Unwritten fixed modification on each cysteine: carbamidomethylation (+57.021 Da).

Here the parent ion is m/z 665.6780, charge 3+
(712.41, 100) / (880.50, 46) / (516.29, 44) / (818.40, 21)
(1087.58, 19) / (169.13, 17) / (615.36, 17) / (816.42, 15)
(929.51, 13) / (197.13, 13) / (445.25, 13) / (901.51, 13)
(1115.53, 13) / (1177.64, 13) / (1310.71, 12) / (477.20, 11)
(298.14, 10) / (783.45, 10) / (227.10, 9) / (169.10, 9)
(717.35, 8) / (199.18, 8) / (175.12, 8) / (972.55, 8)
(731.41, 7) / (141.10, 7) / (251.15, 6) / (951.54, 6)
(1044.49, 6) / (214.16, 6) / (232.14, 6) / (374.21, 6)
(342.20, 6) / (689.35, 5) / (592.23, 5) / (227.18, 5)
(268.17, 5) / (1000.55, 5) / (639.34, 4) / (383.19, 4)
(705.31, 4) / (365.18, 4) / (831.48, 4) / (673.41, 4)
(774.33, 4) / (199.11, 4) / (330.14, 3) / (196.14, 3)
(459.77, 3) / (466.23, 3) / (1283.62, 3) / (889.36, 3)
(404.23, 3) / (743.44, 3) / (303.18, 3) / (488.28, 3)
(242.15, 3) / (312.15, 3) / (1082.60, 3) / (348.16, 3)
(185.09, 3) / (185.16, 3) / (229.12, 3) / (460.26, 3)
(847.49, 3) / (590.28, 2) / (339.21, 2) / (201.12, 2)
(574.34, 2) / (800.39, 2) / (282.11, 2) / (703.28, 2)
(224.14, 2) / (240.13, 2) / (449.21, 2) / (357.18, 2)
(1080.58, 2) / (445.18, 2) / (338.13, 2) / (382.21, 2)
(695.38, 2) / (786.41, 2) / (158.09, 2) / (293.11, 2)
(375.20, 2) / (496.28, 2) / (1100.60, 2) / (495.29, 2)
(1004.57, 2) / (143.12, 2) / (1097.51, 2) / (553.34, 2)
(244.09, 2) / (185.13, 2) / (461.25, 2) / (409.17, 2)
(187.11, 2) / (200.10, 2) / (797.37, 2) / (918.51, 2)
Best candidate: LLDPSYEPEAPAPVAAAAGR
Match probability: 0.99
Modifications: none
Precursor error: +0.6 ppm
Explained intensity: 67%
Backbone bonds with an ion: 16 of 19
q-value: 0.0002
Protein: Polyketide synthase PksJ (pksJ, A0ABY3Z081)
Protein positions: 90-109
Measured neutral mass: 1994.012 Da
Residues the ladder does not order: P4-Y6
What each peak is: 712.41: y8+, 880.50: y10+, 516.29: y6+, 818.40: b7+, 169.13: internal PV-CO, 615.36: y7+, 197.13: internal PV, 445.25: y5+, 1115.53: b10+, 1177.64: y13+, 477.20: internal PSYE, 298.14: internal PEA, 783.45: y9+, 227.10: internal EP, 169.10: internal AP, 199.18: a2+, 175.12: y1+, 141.10: internal AP-CO, 951.54: y11+, 1044.49: b9+, 232.14: y2+, 374.21: y4+, 342.20: b3+, 689.35: b6+, 227.18: b2+, 268.17: internal APV, 199.11: internal EP-CO, 330.14: internal PSY-H2O, 466.23: internal PEAPA, 1283.62: b12+, 303.18: y3+, 242.15: internal VAA, 348.16: internal PSY, 185.09: internal PS, 229.12: internal LD, 339.21: internal APVA, 201.12: internal LD-CO, 800.39: b7-H2O+, 240.13: internal APA, 1080.58: y12+, 158.09: y1-NH3+, 293.11: internal YE, 1097.51: b10-H2O+, 200.10: internal AAG

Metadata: The sample originates from Streptomyces rimosus subsp. rimosus. The sample: material: cells. Cleaved with trypsin. Mass spectrometer used: Q Exactive HF. Charge deconvolution was applied to those fragments whose charge was readable.